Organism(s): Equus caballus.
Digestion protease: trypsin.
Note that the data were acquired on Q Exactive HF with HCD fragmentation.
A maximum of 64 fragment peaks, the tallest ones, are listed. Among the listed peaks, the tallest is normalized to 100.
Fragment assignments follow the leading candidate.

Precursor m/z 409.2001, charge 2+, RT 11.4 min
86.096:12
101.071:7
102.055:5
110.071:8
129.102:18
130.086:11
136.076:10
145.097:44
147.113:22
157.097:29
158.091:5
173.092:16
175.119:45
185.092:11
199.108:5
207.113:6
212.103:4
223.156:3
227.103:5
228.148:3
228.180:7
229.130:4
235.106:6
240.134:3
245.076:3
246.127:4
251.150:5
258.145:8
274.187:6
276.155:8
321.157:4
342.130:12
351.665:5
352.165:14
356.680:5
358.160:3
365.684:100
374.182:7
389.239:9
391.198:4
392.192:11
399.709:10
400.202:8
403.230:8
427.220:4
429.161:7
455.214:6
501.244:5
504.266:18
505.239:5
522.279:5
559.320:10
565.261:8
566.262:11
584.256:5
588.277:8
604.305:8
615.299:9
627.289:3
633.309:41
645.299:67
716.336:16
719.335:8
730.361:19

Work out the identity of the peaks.
147.113 [y1 +K], 276.155 [y2 +E], 389.239 [y3 +I], 504.266 [y4 +D], 633.309 [y5 +E], 730.361 [y6 +P], 365.684 [y6^2], 185.092 [b2 +SP], 429.161 [b4 +ED], 129.102 [y1-H2O], 130.086 [y1-NH3], 258.145 [y2-H2O], 615.299 [y5-H2O], 356.680 [y6-H2O^2], 157.097 [a2], 199.108 [internal PE-CO], 227.103 [internal PE], 245.076 [internal ED], 342.130 [internal PED], 358.160 [internal EDI], 455.214 [internal PEDI], 584.256 [internal PEDIE], 86.096 [imm(L/I)], 102.055 [imm(E)]

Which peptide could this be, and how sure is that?
  SPEDIEK [confident, 99%]
Probable co-eluting peptide: TAGSYYR (2+), giving 173.092 [b2], 175.119 [y1], 501.244 [y3], 588.277 [y4], 645.299 [y5], 716.336 [y6]